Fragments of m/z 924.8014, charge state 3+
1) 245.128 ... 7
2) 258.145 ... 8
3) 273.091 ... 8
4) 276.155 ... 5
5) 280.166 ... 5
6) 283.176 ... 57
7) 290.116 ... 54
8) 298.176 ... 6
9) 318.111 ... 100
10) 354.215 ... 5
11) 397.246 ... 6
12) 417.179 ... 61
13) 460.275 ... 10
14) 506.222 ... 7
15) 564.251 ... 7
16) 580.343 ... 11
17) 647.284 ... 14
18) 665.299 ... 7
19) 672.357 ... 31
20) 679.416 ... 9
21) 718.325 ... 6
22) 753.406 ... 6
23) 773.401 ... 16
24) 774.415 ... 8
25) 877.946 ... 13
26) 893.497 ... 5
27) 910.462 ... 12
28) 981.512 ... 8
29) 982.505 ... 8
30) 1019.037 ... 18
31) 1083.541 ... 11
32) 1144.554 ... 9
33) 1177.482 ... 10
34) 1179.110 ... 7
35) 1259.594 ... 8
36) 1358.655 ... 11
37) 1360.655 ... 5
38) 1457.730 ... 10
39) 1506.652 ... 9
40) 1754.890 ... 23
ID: [Carbamidomethyl]-MEVFTAPGKPTVVVDYAHTPDALEK (prob. 0.75)
Precursor neutral mass: 2771.382 Da
What each peak is:
1) 245.128 ... 7 <unknown>
2) 258.145 ... 8 <y2-H2O>
3) 273.091 ... 8 <unknown>
4) 276.155 ... 5 <y2>
5) 280.166 ... 5 <int PTV-H2O>
6) 283.176 ... 57 <int PGK>
7) 290.116 ... 54 <a2>
8) 298.176 ... 6 <int PTV>
9) 318.111 ... 100 <b2>
10) 354.215 ... 5 <int APGK>
11) 397.246 ... 6 <int PTVV>
12) 417.179 ... 61 <b3>
13) 460.275 ... 10 <y4>
14) 506.222 ... 7 <unknown>
15) 564.251 ... 7 <b4>
16) 580.343 ... 11 <int PGKPTV>
17) 647.284 ... 14 <b5-H2O>
18) 665.299 ... 7 <b5>
19) 672.357 ... 31 <y6>
20) 679.416 ... 9 <unknown>
21) 718.325 ... 6 <b6-H2O>
22) 753.406 ... 6 <unknown>
23) 773.401 ... 16 <y7>
24) 774.415 ... 8 <unknown>
25) 877.946 ... 13 <y16 2+>
26) 893.497 ... 5 <unknown>
27) 910.462 ... 12 <y8>
28) 981.512 ... 8 <y9>
29) 982.505 ... 8 <unknown>
30) 1019.037 ... 18 <y19 2+>
31) 1083.541 ... 11 <unknown>
32) 1144.554 ... 9 <y10>
33) 1177.482 ... 10 <unknown>
34) 1179.110 ... 7 <unknown>
35) 1259.594 ... 8 <y11>
36) 1358.655 ... 11 <y12>
37) 1360.655 ... 5 <unknown>
38) 1457.730 ... 10 <y13>
39) 1506.652 ... 9 <unknown>
40) 1754.890 ... 23 <y16>

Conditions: The sample comes from Escherichia coli. The proteins had been digested by trypsin. Note that the data were acquired on Q Exactive with HCD fragmentation.